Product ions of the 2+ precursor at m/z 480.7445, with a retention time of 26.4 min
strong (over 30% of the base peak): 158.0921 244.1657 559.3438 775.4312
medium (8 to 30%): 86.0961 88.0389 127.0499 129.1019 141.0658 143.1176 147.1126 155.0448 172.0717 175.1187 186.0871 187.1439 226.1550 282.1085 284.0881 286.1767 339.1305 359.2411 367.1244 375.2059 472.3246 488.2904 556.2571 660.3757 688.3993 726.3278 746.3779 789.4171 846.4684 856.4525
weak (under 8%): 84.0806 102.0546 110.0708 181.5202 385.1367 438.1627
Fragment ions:
ion	m/z
y1	147.1126
y2	244.1657
y3	375.2059
y4	488.2904
y6	660.3757
y7	789.4171
b2	172.0717
y1-H2O	129.1019
y2-H2O	226.1550
b2-NH3	155.0448
b3-NH3	284.0881
b4-NH3	385.1367
internal-TAL	286.1767
Imm-K-NH3	84.0806
Imm-L/I	86.0961
Imm-E	102.0546
Potential peptides:
1. GNETALMPK	firm, 99%
Molecular formula: C40H69N11O14S
Calculated monoisotopic mass: 959.4746 Da
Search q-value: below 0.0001
Protein's organism: Toxoplasma gondii
Neutral mass: 959.474 Da
Order not fixed by the main ion series: G1-N2, T4-A5

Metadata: Taxon: Toxoplasma gondii ME49. Conditions of this sample: strain: ME49; extract: in-gel tryptic digest. Digest: trypsin. Instrument: Orbitrap Eclipse.